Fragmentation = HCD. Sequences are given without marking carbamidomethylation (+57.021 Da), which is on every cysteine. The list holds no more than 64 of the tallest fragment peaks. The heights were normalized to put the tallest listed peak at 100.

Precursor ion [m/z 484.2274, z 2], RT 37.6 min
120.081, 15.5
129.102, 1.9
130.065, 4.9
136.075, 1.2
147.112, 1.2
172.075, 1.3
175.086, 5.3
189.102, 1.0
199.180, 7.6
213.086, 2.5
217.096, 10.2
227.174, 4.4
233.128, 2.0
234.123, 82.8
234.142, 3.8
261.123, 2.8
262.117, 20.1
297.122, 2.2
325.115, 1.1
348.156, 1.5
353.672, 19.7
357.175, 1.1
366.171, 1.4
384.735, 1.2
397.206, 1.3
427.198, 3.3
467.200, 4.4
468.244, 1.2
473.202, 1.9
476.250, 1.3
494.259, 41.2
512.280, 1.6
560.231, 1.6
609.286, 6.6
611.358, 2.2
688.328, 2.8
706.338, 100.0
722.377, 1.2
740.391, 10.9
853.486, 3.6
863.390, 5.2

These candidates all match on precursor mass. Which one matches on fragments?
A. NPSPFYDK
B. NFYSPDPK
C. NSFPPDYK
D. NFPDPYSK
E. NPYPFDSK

Candidate D: NFPDPYSK.

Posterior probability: 99%
Ions assigned: {"706.338": "y6", "234.123": "a2", "494.259": "y4", "262.117": "b2", "353.672": "y6²⁺", "120.081": "immonium F", "609.286": "y5", "234.142": "y2", "261.123": "internal PY", "688.328": "y6-H2O", "213.086": "internal PD", "233.128": "internal PY-CO", "129.102": "y1-H2O", "473.202": "internal PDPY", "560.231": "internal PDPYS", "348.156": "internal PYS", "476.250": "y4-H2O", "397.206": "y3", "147.112": "y1", "136.075": "immonium Y"}